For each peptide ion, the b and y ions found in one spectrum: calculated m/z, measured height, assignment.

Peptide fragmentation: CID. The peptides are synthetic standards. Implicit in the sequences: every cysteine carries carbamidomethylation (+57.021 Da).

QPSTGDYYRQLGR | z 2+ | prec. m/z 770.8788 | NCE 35
mz:226.12 ab:5 = b2
mz:232.14 ab:16 = y2
mz:313.15 ab:8 = b3
mz:345.22 ab:35 = y3
mz:414.20 ab:12 = b4
mz:471.22 ab:16 = b5
mz:473.28 ab:64 = y4
mz:478.26 ab:666 = y7 2+
mz:535.77 ab:34 = y8 2+
mz:564.28 ab:23 = y9 2+
mz:586.25 ab:67 = b6
mz:614.81 ab:44 = y10 2+
mz:629.38 ab:25 = y5
mz:655.31 ab:10 = b11 2+
mz:658.32 ab:999 = y11 2+
mz:683.82 ab:137 = b12 2+
mz:706.85 ab:134 = y12 2+
mz:749.31 ab:212 = b7
mz:792.45 ab:13 = y6
mz:912.37 ab:3 = b8
mz:955.51 ab:393 = y7
mz:1068.47 ab:16 = b9
mz:1070.54 ab:11 = y8
mz:1127.56 ab:10 = y9
mz:1196.53 ab:5 = b10
mz:1228.61 ab:8 = y10
mz:1309.62 ab:3 = b11
mz:1315.64 ab:18 = y11
mz:1366.64 ab:45 = b12
mz:1412.69 ab:3 = y12

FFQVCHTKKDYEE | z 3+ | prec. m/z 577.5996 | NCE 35
mz:277.10 ab:9 = y2
mz:295.14 ab:94 = b2
mz:342.15 ab:3 = y5 2+
mz:406.20 ab:4 = y6 2+
mz:410.18 ab:4 = b6 2+
mz:423.20 ab:36 = b3
mz:440.17 ab:7 = y3
mz:456.72 ab:22 = y7 2+
mz:460.71 ab:4 = b7 2+
mz:522.27 ab:12 = b4
mz:524.76 ab:5 = b8 2+
mz:525.25 ab:28 = y8 2+
mz:555.19 ab:8 = y4
mz:588.80 ab:1 = b9 2+
mz:605.26 ab:84 = y9 2+
mz:646.32 ab:46 = b10 2+
mz:654.80 ab:311 = y10 2+
mz:682.30 ab:2 = b5
mz:683.29 ab:9 = y5
mz:718.83 ab:999 = y11 2+
mz:727.85 ab:20 = b11 2+
mz:792.36 ab:451 = y12 2+
mz:792.37 ab:451 = b12 2+
mz:811.38 ab:4 = y6
mz:819.36 ab:7 = b6
mz:912.43 ab:6 = y7
mz:920.41 ab:2 = b7
mz:1048.50 ab:1 = b8
mz:1049.49 ab:5 = y8
mz:1209.52 ab:2 = y9
mz:1291.63 ab:1 = b10

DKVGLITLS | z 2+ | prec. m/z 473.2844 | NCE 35
mz:219.13 ab:182 = y2
mz:244.13 ab:228 = b2
mz:257.16 ab:1 = b5 2+
mz:313.70 ab:5 = b6 2+
mz:320.18 ab:338 = y3
mz:343.20 ab:130 = b3
mz:364.22 ab:35 = b7 2+
mz:400.22 ab:63 = b4
mz:420.76 ab:369 = b8 2+
mz:433.27 ab:883 = y4
mz:513.30 ab:999 = b5
mz:546.35 ab:69 = y5
mz:603.37 ab:146 = y6
mz:626.39 ab:794 = b6
mz:702.44 ab:437 = y7
mz:727.43 ab:398 = b7
mz:830.53 ab:1 = y8
mz:840.52 ab:318 = b8

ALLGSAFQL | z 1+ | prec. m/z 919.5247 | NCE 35
mz:260.16 ab:10 = y2
mz:298.21 ab:7 = b3
mz:355.23 ab:46 = b4
mz:407.23 ab:69 = y3
mz:442.27 ab:38 = b5
mz:478.27 ab:53 = y4
mz:513.30 ab:275 = b6
mz:565.30 ab:37 = y5
mz:622.32 ab:215 = y6
mz:660.37 ab:612 = b7
mz:735.40 ab:520 = y7
mz:788.43 ab:999 = b8
mz:848.49 ab:14 = y8

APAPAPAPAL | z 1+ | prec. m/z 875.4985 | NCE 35
mz:300.19 ab:311 = y3
mz:337.19 ab:245 = b4
mz:371.23 ab:25 = y4
mz:408.22 ab:274 = b5
mz:468.28 ab:761 = y5
mz:505.28 ab:63 = b6
mz:539.32 ab:48 = y6
mz:576.31 ab:561 = b7
mz:636.37 ab:999 = y7
mz:673.37 ab:25 = b8
mz:707.41 ab:292 = y8
mz:744.40 ab:263 = b9
mz:804.46 ab:58 = y9

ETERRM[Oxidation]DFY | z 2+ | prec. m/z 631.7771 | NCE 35
mz:182.08 ab:5 = y1
mz:231.10 ab:5 = b2
mz:329.15 ab:18 = y2
mz:336.67 ab:14 = b5 2+
mz:360.14 ab:6 = b3
mz:374.16 ab:1 = y5 2+
mz:410.19 ab:42 = b6 2+
mz:444.18 ab:7 = y3
mz:452.21 ab:387 = y6 2+
mz:467.71 ab:999 = b7 2+
mz:516.24 ab:16 = b4
mz:541.24 ab:122 = b8 2+
mz:567.26 ab:180 = y8 2+
mz:591.21 ab:989 = y4
mz:672.34 ab:15 = b5
mz:747.31 ab:12 = y5
mz:819.38 ab:2 = b6
mz:903.41 ab:1 = y6
mz:934.40 ab:2 = b7
mz:1032.46 ab:1 = y7
mz:1081.47 ab:1 = b8
mz:1133.50 ab:1 = y8

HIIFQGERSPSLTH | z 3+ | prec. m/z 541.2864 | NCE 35
mz:156.08 ab:54 = y1
mz:229.12 ab:1 = y4 2+
mz:251.15 ab:261 = b2
mz:256.15 ab:3 = b4 2+
mz:257.12 ab:62 = y2
mz:320.18 ab:1 = b5 2+
mz:321.17 ab:1 = y6 2+
mz:348.70 ab:2 = b6 2+
mz:364.23 ab:43 = b3
mz:370.21 ab:10 = y3
mz:399.22 ab:27 = y7 2+
mz:413.22 ab:1 = b7 2+
mz:457.24 ab:6 = y4
mz:463.74 ab:3 = y8 2+
mz:491.27 ab:23 = b8 2+
mz:492.25 ab:27 = y9 2+
mz:511.30 ab:24 = b4
mz:554.29 ab:24 = y5
mz:556.28 ab:30 = y10 2+
mz:583.31 ab:15 = b10 2+
mz:626.83 ab:72 = b11 2+
mz:629.81 ab:115 = y11 2+
mz:639.36 ab:26 = b5
mz:641.33 ab:25 = y6
mz:683.37 ab:209 = b12 2+
mz:686.35 ab:999 = y12 2+
mz:696.38 ab:5 = b6
mz:733.89 ab:407 = b13 2+
mz:742.90 ab:519 = y13 2+
mz:797.43 ab:10 = y7
mz:825.43 ab:14 = b7
mz:926.47 ab:4 = y8
mz:981.53 ab:5 = b8
mz:983.49 ab:19 = y9
mz:1068.56 ab:12 = b9
mz:1111.55 ab:5 = y10
mz:1165.61 ab:1 = b10
mz:1252.64 ab:2 = b11
mz:1258.62 ab:1 = y11
mz:1365.73 ab:1 = b12

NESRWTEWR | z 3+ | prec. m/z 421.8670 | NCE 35
mz:175.12 ab:21 = y1
mz:181.10 ab:20 = y2 2+
mz:244.09 ab:207 = b2
mz:244.12 ab:207 = b4 2+
mz:245.62 ab:33 = y3 2+
mz:296.15 ab:29 = y4 2+
mz:331.12 ab:11 = b3
mz:337.16 ab:18 = b5 2+
mz:361.20 ab:180 = y2
mz:387.68 ab:129 = b6 2+
mz:389.19 ab:30 = y5 2+
mz:452.20 ab:26 = b7 2+
mz:467.24 ab:57 = y6 2+
mz:487.23 ab:13 = b4
mz:490.24 ab:173 = y3
mz:510.75 ab:999 = y7 2+
mz:545.24 ab:6 = b8 2+
mz:575.28 ab:223 = y8 2+
mz:591.29 ab:54 = y4
mz:673.31 ab:14 = b5
mz:774.35 ab:2 = b6
mz:777.37 ab:6 = y5
mz:903.40 ab:1 = b7

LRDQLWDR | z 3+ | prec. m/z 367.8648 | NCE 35
mz:175.12 ab:30 = y1
mz:193.11 ab:2 = b3 2+
mz:238.62 ab:198 = y3 2+
mz:257.14 ab:52 = b4 2+
mz:270.19 ab:24 = b2
mz:290.15 ab:271 = y2
mz:295.16 ab:70 = y4 2+
mz:313.68 ab:438 = b5 2+
mz:359.19 ab:69 = y5 2+
mz:385.22 ab:20 = b3
mz:406.72 ab:109 = b6 2+
mz:416.70 ab:24 = y6 2+
mz:464.24 ab:16 = b7 2+
mz:476.23 ab:999 = y3
mz:494.75 ab:27 = y7 2+
mz:513.28 ab:254 = b4
mz:589.31 ab:47 = y4
mz:626.36 ab:121 = b5
mz:717.37 ab:1 = y5